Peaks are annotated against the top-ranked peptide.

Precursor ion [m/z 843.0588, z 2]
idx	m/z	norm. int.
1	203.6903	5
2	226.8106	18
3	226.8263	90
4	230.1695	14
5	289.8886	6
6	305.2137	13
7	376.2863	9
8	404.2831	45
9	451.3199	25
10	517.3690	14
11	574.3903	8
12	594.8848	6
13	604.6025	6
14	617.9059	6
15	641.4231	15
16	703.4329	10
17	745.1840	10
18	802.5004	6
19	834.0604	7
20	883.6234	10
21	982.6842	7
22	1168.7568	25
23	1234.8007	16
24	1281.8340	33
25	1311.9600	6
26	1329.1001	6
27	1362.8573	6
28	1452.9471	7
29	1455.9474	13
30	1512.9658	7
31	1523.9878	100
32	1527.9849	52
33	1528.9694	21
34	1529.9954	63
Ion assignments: y1 +K[TMTpro] = 451.3199 | y2 +K[TMTpro] = 883.6234 | y3 +V = 982.6842 | y5 +GE = 1168.7568 | y6 +L = 1281.8340 | y6++ = 641.4231 | b1 +[TMTpro]-V = 404.2831 | b2 +L = 517.3690 | b3 +G = 574.3903 | b4 +E = 703.4329 | b5 +V = 802.5004 | b6 +K[TMTpro] = 1234.8007 | b6++ = 617.9059 | a1 = 376.2863 | p-H2O++ = 834.0604 | intact tag = 305.2137
Interpretation: [TMTpro]-VLGEVK[TMTpro]K[TMTpro]
Probability correct: 0.99
Theoretical neutral mass: 1684.1069 Da
Precursor mass error: -2.3 ppm
Explained intensity: 36%
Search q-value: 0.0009
Neutral mass: 1684.103 Da
Order not shown by the fragments: none

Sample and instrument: Cleaved with trypsin. What were the spectra measured on? Orbitrap Fusion Lumos.